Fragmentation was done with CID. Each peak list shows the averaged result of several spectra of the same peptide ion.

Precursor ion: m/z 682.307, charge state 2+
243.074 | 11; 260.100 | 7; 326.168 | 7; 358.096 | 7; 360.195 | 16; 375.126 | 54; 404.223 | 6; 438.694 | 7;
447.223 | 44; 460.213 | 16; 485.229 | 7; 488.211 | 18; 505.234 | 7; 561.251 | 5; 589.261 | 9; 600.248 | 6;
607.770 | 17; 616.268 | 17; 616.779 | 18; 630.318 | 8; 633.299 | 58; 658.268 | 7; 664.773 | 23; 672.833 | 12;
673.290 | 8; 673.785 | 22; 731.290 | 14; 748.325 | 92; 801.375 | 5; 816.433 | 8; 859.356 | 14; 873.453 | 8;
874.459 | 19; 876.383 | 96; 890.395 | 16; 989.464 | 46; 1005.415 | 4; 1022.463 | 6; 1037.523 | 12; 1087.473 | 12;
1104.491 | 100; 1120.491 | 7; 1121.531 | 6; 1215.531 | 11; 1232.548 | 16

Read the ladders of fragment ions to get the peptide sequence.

The precursor has m/z 682.307 and charge 2+, which gives a neutral mass of 1362.599 Da.

y series, read from the C-terminus, beginning at water plus a proton (19.018):
y 360.195: +341.177 = an unread stretch
y 447.223: +87.028 = S
y 633.299: +186.076 = W
y 748.325: +115.026 = D
y 876.383: +128.058 = Q
y 989.464: +113.081 = L/I
y 1104.491: +115.027 = D
y 1232.548: +128.057 = Q
The last y ion falls 131.06 short of MH+, which corresponds to M

b ions: N-terminus first, starting mass one proton (1.007):
b2 260.100: +259.093 = a gap that fits C + R, or M + Q (order open)
b3 375.126: +115.026 = D
b4 488.211: +113.085 = L/I
b5 616.268: +128.057 = Q
b6 731.290: +115.022 = D

Together the steps give MQDLQDWS<gap 341.177>, with each open stretch written as its mass. Read L as L or I.

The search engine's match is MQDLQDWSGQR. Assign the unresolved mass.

341.177: GQR, 341.181 by calculation
The peptide's calculated mass is 1362.599 Da.

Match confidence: 99%
Explained peaks:
m/z 243.074: b2-NH3
m/z 260.100: b2
m/z 358.096: b3-NH3
m/z 360.195: y3
m/z 375.126: b3
m/z 438.694: y7++
m/z 447.223: y4
m/z 460.213: a4
m/z 485.229: internal-QDLQ
m/z 488.211: b4
m/z 607.770: y10-H2O++
m/z 616.268: b5
m/z 616.779: y10++
m/z 633.299: y5
m/z 673.290: p-H2O++
m/z 673.785: p-NH3++
m/z 731.290: b6
m/z 748.325: y6
m/z 859.356: y7-NH3
m/z 876.383: y7
m/z 989.464: y8
m/z 1087.473: y9-NH3
m/z 1104.491: y9
m/z 1215.531: y10-NH3
m/z 1232.548: y10